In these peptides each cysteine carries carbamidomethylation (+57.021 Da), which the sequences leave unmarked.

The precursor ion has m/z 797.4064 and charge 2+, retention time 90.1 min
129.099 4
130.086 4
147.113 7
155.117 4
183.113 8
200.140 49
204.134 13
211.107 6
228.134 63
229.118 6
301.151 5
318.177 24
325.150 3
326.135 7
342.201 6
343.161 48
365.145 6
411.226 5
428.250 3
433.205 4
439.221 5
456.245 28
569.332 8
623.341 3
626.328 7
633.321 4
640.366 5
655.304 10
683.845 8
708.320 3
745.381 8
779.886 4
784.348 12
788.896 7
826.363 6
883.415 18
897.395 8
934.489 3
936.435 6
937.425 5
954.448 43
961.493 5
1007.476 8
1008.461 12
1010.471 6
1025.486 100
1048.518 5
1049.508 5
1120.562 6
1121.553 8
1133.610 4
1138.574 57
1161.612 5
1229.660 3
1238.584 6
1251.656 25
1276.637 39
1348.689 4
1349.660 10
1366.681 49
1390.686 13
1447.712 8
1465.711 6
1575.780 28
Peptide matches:
#1 NLDLLAAVESLDNGK + a sodium ion in place of a proton (+21.982 Da) (site open): 90%
Organism: Sordaria macrospora; Measured neutral mass: 1592.798 Da
Fragment annotation: 130.09 [y1-NH3+], 147.11 [y1+], 200.14 [a2+], 204.13 [y2+], 211.11 [b2-NH3+], 228.13 [b2+], 229.12 [LD internal], 301.15 [y3-NH3+], 318.18 [y3+], 325.15 [b3-H2O+], 326.14 [b3-NH3+], 342.20 [LDL internal], 343.16 [b3+], 428.25 [a4+], 433.21 [y4+], 439.22 [b4-NH3+], 456.25 [b4+], 569.33 [b5+], 623.34 [b6-NH3+], 626.33 [y12++], 633.32 [y6+], 640.37 [b6+], 683.85 [y13++], 784.35 [y7+], 788.90 [precursor-NH3++], 883.42 [y8+], 936.44 [y9-H2O+], 937.43 [y9-NH3+], 954.45 [y9+], 961.49 [b9+], 1007.48 [y10-H2O+], 1008.46 [y10-NH3+], 1025.49 [y10+], 1048.52 [b10+], 1120.56 [y11-H2O+], 1121.55 [y11-NH3+], 1138.57 [y11+], 1161.61 [b11+], 1251.66 [y12+], 1276.64 [b12+], 1349.66 [y13-NH3+], 1366.68 [y13+], 1390.69 [b13+], 1447.71 [b14+]

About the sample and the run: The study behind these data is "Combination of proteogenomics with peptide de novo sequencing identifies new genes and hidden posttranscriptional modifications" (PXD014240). The sample was taken from Sordaria macrospora. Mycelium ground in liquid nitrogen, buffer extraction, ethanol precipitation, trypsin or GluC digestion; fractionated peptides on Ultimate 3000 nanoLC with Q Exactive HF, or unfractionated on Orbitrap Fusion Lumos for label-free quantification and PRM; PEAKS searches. For digestion, trypsin was used.